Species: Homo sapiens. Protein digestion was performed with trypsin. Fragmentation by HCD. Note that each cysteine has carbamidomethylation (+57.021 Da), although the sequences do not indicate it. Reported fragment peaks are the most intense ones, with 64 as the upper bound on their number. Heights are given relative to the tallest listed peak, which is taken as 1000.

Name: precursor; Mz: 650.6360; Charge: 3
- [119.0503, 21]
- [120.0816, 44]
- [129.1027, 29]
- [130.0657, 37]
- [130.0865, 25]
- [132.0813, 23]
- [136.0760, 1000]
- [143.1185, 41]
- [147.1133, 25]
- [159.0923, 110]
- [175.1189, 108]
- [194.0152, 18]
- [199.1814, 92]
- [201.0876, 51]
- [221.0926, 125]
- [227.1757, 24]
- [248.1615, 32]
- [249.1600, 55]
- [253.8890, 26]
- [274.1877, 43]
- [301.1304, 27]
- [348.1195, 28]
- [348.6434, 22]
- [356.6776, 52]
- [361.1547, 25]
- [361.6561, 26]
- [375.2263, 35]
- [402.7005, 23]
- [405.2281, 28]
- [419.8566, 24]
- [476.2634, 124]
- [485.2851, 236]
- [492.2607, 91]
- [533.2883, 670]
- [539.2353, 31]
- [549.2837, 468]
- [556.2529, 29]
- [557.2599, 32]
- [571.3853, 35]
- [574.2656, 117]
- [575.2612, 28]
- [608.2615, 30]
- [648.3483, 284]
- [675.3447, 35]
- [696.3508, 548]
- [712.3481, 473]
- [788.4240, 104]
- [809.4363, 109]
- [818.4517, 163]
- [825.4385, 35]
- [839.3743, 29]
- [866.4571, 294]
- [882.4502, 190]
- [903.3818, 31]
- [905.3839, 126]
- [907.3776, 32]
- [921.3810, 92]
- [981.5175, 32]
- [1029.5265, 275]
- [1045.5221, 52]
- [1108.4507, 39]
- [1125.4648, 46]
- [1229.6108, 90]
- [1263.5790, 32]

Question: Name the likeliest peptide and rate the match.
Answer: WGGSSVM[+15.9949]AEYGLYGAMVR - high

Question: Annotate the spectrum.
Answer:
imm. Y	136.0760
imm. W	159.0923
y1	175.1189
internal AE	201.0876
internal YG	221.0926
y2	274.1877
b3	301.1304
y3	405.2281
y4	476.2634
y5	533.2883
b6-H2O	556.2529
b6	574.2656
y6	696.3508
y7	809.4363
y8	866.4571
b9	921.3810
y9	1029.5265
y11	1229.6108

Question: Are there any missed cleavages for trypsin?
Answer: The peptide contains none.

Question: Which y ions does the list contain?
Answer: y1, y2, y3, y4, y5, y6, y7, y8, y9 and y11.